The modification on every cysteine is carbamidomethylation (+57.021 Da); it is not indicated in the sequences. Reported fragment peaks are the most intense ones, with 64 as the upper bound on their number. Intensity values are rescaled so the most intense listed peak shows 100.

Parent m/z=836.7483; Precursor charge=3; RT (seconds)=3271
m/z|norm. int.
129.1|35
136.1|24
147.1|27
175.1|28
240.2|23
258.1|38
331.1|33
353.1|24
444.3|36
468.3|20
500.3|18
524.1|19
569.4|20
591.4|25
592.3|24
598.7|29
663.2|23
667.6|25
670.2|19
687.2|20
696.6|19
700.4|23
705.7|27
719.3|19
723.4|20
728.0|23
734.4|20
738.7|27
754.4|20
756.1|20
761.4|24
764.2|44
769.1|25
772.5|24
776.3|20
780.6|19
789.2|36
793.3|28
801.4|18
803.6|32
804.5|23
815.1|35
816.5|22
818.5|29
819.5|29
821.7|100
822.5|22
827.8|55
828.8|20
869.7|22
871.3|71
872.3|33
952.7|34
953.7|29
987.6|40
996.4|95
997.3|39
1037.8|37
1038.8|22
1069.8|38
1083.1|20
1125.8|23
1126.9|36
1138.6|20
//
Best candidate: EQIM[Oxidation]SYVDSSVTDKELQAHAIK - 99%
Modified residues: oxidation on M4 | Molecular formula: C107H174N28O39S | Bonds covered: 13 of 21 | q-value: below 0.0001 | Protein: Uncharacterized protein (TGME49_214220, S8GDR1) | Residues whose order the peaks leave open: E1-Q2, S9-D13, K14-E15, Q17-A18, A20-I21
Labelled peaks: 129.1 y1-H2O; 136.1 imm. Y; 147.1 y1; 240.2 b2-H2O; 258.1 b2; 331.1 y3; 468.3 y4; 500.3 b4-H2O; 667.6 y6; 764.2 y14²⁺; 780.6 y7; 821.7 y15²⁺; 871.3 y16²⁺; 952.7 y17²⁺; 996.4 y18²⁺; 1037.8 y9; 1038.8 y9 iso1; 1069.8 y19²⁺; 1138.6 b10-H2O

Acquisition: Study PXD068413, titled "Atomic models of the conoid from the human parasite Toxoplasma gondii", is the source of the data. The material is from Toxoplasma gondii. Digestion enzyme: trypsin. Instrument: Orbitrap Eclipse. Fragments were measured at unit resolution, so match them within 0.5 m/z.